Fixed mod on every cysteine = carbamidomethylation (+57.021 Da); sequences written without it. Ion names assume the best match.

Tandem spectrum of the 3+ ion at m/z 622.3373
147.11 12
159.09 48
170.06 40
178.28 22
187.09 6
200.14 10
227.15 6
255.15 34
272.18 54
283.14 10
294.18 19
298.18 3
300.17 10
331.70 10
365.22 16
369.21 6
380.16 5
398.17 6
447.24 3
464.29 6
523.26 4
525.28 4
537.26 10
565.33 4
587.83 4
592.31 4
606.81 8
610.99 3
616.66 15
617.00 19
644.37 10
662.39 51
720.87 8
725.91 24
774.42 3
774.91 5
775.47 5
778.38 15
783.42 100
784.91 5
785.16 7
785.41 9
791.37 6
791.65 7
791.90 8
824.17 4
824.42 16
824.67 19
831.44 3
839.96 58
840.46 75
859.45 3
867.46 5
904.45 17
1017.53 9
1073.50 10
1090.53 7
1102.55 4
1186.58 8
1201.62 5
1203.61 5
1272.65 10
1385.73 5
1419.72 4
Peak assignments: 147.11 y1, 294.18 y2, 365.22 y3, 464.29 y4, 565.33 y5, 662.39 y6, 331.70 y6^2+, 775.47 y7, 587.83 y10^2+, 644.37 y11^2+, 725.91 y12^2+, 783.42 y13^2+, 839.96 y14^2+, 300.17 b2, 1090.53 b8, 1203.61 b9, 774.42 y13-H2O^2+, 774.91 y13-NH3^2+, 831.44 y14-NH3^2+, 1073.50 b8-NH3, 537.26 b8-NH3^2+, 1186.58 b9-NH3, 272.18 a2, 616.66 prec-NH3^3+, 298.18 int. PTV, 369.21 int. PTVA, 159.09 immonium W, 617.00 prec-NH3^3+ isotope, 840.46 y14^2+ isotope
Interpretation: WLDYLRNELPTVAFK (very strong, 99%)
PTMs: none
Monoisotopic mass: 1863.9883 Da
Error: +0.9 ppm
Matched intensity: 64%

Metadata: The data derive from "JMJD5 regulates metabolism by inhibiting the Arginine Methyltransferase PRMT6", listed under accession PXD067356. Species in the dataset: Homo sapiens and Mus musculus. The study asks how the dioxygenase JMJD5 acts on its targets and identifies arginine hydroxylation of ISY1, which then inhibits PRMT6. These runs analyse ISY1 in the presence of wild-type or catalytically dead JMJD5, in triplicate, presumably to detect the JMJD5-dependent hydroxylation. PAC digest on HILIC beads (KingFisher) with trypsin; nanoLC on 25 cm Aurora C18 column, 70 min gradient; Orbitrap Fusion Lumos, DIA mode (45 windows). The sample: genotype: JMJD5 wild type. The protein sample was treated with trypsin for digestion. Mass spectrometer: Orbitrap Fusion Lumos. Fragmentation method: HCD.